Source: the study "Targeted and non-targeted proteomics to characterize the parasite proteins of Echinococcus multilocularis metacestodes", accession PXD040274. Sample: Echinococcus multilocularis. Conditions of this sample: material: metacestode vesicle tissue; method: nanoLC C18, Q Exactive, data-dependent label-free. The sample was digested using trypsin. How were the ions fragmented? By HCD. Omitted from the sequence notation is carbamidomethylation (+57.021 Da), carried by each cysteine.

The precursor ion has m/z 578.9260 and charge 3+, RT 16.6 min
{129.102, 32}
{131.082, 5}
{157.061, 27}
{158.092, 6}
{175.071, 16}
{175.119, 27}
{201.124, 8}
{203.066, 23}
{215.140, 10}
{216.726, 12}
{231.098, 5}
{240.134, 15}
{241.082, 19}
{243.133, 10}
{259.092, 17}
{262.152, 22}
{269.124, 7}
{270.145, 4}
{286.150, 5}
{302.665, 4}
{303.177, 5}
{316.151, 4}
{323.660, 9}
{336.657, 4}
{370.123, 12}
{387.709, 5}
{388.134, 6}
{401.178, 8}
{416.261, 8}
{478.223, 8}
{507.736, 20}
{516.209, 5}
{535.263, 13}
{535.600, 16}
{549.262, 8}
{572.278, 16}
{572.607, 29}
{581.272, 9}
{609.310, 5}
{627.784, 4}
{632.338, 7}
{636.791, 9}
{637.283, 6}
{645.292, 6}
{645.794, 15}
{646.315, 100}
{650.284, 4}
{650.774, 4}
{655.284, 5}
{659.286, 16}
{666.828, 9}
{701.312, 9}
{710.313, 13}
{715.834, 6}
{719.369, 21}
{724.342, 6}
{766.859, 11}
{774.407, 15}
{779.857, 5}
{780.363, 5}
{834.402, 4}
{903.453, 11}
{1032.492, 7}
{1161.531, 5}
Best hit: SDLEEEEEKPASESR 99%
Theoretical neutral mass: 1733.7592 Da | Precursor mass error: -1.7 ppm | Backbone bonds with an ion: 12 of 14 | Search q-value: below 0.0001 | Source protein: Eukaryotic translation elongation factor 1 (EmuJ_000113800, A0A087VYS3) | Location: 247-261 | Organism: Echinococcus multilocularis
Peak identities:
158.092: y1-17
175.071: a2
175.119: y1
203.066: b2
215.140: internal LE-28
231.098: internal EE-28
241.082: internal EE-18
243.133: internal LE
259.092: internal EE
262.152: y2
316.151: b3
323.660: y6^2+
370.123: internal EEE-18
387.709: y7^2+
388.134: internal EEE
478.223: y4
549.262: y5
581.272: y10^2+
636.791: y11-18^2+
637.283: y11-17^2+
645.794: y11^2+
646.315: y6
701.312: y12-18^2+
710.313: y12^2+
766.859: y13^2+
774.407: y7
903.453: y8
1032.492: y9
1161.531: y10